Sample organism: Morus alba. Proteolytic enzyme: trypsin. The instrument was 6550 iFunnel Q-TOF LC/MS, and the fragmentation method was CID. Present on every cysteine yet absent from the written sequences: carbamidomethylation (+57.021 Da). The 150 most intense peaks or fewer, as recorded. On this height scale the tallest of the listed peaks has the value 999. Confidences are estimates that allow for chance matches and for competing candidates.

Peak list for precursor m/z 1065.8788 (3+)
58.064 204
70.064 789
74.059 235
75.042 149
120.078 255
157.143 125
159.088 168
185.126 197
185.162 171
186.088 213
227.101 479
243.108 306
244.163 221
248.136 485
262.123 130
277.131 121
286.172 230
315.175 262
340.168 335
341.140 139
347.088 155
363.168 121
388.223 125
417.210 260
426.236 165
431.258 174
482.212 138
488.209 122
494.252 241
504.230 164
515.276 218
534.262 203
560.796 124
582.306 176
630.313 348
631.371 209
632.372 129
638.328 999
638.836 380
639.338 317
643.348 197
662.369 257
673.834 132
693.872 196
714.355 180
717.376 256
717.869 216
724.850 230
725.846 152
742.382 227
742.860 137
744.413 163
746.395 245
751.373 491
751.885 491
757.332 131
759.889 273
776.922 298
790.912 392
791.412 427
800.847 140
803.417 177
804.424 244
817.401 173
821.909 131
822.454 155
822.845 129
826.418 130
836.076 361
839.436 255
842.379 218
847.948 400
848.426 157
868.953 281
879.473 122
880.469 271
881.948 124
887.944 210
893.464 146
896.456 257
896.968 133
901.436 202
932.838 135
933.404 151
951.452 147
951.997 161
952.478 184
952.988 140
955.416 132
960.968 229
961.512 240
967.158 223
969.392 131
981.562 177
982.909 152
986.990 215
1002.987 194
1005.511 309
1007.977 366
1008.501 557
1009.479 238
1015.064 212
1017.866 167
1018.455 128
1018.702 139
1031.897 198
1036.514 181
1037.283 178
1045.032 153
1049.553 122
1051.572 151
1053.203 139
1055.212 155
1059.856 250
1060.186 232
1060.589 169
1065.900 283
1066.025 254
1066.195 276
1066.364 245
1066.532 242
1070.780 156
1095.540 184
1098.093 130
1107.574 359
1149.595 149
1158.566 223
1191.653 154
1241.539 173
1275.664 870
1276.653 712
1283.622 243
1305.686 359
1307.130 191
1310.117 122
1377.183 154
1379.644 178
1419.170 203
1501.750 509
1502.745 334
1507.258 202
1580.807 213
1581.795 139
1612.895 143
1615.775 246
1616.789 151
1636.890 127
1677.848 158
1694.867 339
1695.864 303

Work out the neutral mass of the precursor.
It is 3194.615 Da, since (m/z − 1.00728) × 3 gives that value.

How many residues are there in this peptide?
Residue count: 29.

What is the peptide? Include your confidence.
AITTGWLHPTINQFNPEPAVDFDTVANVK (0.99)

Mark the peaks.
| m/z | ion |
|---|---|
| 638.328 | y12^2+ |
| 1275.664 | y12 |
| 70.064 | imm P |
| 1008.501 | y9 |
| 1501.750 | y14 |
| 751.373 | y14^2+ |
| 227.101 | int(PE) |
| 791.412 | b14^2+ iso1 |
| 847.948 | b15^2+ |
| 790.912 | b14^2+ |
| 638.836 | y12^2+ iso1 |
| 1107.574 | y10 |
| 1305.686 | b12 |
| 630.313 | b6 |
| 1694.867 | b15 |
| 1502.745 | y14 iso1 |
| 639.338 | y12^2+ iso2 |
| 243.108 | int(NQ) |
| 1695.864 | b15 iso1 |
| 880.469 | b8 |
| 896.456 | b16^2+ |
| 717.376 | b13^2+ |
| 120.078 | imm F |
| 839.436 | b15-NH3^2+ |
| 1059.856 | prec-H2O^3+ |
| 1615.775 | y15 |
| 746.395 | y7 |
| 1283.622 | y23^2+ |
| 74.059 | y1^2+ |
| 1060.186 | prec-H2O^3+ iso1 |
| 286.172 | b3 |
| 960.968 | b17^2+ |
| 742.382 | y14-H2O^2+ |
| 1158.566 | y21^2+ |
| 186.088 | int(AN) |
| 1580.807 | b14 |
| 887.944 | b16-NH3^2+ |
| 631.371 | y6 |
| 185.126 | b2 |
| 1002.987 | y18^2+ |
| 952.478 | b17-NH3^2+ |
| 1036.514 | b19-NH3^2+ |
| 431.258 | y4 |
| 159.088 | imm W |
| 426.236 | b5-H2O |
| 951.997 | b17-H2O^2+ |
| 1677.848 | b15-NH3 |
| 1191.653 | b11 |
| 1045.032 | b19^2+ |
| 1616.789 | y15 iso1 |
| 1149.595 | y21-H2O^2+ |
| 893.464 | y8 |
| 952.988 | b17-NH3^2+ iso1 |
| 742.860 | y14-NH3^2+ |
| 632.372 | y6 iso1 |
| 881.948 | y16^2+ |
| 488.209 | int(FNPE) |

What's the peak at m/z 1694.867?
m/z 1694.867 is due to b15, that is, the first 15 residues (AITTGWLHPTINQFN), charge 1+.